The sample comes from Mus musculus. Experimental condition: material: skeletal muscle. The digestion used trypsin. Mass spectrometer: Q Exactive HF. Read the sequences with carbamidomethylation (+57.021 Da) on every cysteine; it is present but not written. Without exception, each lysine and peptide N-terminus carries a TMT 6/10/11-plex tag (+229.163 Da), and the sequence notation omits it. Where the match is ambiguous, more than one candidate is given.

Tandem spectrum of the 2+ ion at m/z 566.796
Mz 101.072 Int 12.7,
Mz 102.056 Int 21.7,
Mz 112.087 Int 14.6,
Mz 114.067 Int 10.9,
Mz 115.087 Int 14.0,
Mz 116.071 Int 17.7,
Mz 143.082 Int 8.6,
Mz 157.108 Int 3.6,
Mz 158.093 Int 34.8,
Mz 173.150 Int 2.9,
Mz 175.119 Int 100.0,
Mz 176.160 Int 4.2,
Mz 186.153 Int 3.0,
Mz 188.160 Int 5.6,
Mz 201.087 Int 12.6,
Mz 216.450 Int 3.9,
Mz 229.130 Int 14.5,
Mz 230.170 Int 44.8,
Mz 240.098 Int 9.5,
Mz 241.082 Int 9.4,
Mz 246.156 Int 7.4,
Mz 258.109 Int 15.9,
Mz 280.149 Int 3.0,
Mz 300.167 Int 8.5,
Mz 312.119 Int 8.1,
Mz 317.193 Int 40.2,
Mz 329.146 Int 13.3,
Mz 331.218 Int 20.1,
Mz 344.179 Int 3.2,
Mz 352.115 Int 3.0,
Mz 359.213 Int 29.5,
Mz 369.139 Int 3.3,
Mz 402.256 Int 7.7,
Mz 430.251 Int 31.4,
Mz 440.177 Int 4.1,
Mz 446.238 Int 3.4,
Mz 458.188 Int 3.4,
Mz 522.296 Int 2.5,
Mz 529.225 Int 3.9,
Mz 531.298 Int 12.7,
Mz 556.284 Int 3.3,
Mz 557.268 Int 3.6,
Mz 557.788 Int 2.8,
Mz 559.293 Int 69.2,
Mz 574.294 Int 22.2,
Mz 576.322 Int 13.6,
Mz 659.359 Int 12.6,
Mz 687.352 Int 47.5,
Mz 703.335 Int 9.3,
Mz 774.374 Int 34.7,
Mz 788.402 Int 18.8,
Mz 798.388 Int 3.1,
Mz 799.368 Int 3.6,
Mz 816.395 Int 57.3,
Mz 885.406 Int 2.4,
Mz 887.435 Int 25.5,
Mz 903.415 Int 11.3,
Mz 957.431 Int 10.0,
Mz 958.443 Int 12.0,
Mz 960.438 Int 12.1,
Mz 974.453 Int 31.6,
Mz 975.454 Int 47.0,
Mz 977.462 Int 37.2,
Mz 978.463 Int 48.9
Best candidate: EAEQEAAR
Est. probability: 0.99
Close rivals: none
PTMs: only the fixed ones; Elemental formula: C43[13C]4H78N13[15N]O18; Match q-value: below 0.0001; Protein match: Plectin (Plec, Q9QXS1); Location: 2286-2293; Taxon: Mus musculus; Precursor neutral mass: 1131.577 Da
Peak assignments:
101.072: immonium Q
102.056: immonium E
112.087: immonium R-NH3
115.087: int. AA-CO
143.082: int. AA
157.108: y1-H2O+
158.093: y1-NH3+
175.119: y1+
201.087: int. AE
229.130: y2-NH3+
230.170: cleaved tag
240.098: int. EQ-H2O
246.156: y2+
258.109: int. EQ
300.167: y3-NH3+
317.193: y3+
329.146: int. AEQ
331.218: a1+
359.213: b1+
402.256: a2+
430.251: b2+
446.238: y4+
458.188: int. AEQE
531.298: a3+
556.284: y5-H2O+
557.268: y5-NH3+
557.788: p-H2O++
559.293: b3+
574.294: y5+
659.359: a4+
687.352: b4+
703.335: y6+
774.374: y7+
788.402: a5+
798.388: b5-H2O+
799.368: b5-NH3+
816.395: b5+
887.435: b6+